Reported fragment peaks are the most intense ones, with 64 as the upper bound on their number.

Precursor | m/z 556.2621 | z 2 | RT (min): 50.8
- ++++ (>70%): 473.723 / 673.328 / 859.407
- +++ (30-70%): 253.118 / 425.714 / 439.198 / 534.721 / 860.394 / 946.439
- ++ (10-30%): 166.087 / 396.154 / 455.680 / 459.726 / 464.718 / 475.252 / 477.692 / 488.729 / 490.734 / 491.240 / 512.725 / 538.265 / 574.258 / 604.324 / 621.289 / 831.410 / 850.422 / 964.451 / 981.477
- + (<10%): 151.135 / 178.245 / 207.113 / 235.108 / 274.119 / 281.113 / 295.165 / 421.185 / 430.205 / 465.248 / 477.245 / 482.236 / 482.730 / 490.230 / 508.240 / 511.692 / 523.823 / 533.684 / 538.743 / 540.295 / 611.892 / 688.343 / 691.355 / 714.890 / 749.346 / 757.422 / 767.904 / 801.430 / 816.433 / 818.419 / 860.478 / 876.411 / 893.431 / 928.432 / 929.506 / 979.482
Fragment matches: 166.087 is y1 +F, 253.118 is y2 +S, 439.198 is y3 +W, 538.265 is y4 +V, 574.258 is b5, 673.328 is b6 +V, 859.407 is b7 +W, 430.205 is b7++, 946.439 is b8 +S, 473.723 is b8++, 235.108 is y2-H2O, 421.185 is y3-H2O, 928.432 is b8-H2O, 464.718 is b8-H2O++, 831.410 is a7, 274.119 is internal WS
Suggested sequence: SRQSDVWSF
Probability: 99%
Not ruled out: none close
Molecular formula: C49H70N14O16
Calculated mass: 1110.5094 Da
Precursor error: +0.2 ppm
Share of listed intensity explained: 49%
Bonds covered: 4 of 8
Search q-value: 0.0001
From protein: Tyrosine-protein kinase JAK3 (JAK3, P52333)
Protein positions: 1005-1013
Organism: Homo sapiens
Precursor neutral mass: 1110.510 Da
Stretches of unproven order: S1-D5

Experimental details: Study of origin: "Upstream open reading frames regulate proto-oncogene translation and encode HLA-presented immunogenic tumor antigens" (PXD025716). The sample comes from Homo sapiens. The sample: material: CD34-enriched hematopoietic progenitor cells from mobilized blood; clinical group: benign (no hematological malignancy); extract: HLA class I peptides (W6/32 immunoaffinity); method: nano-LC-MS/MS, Orbitrap Fusion Lumos, CID, positive. Was there a digestion step? No, the peptides were measured without protease treatment. Fragmentation method: CID.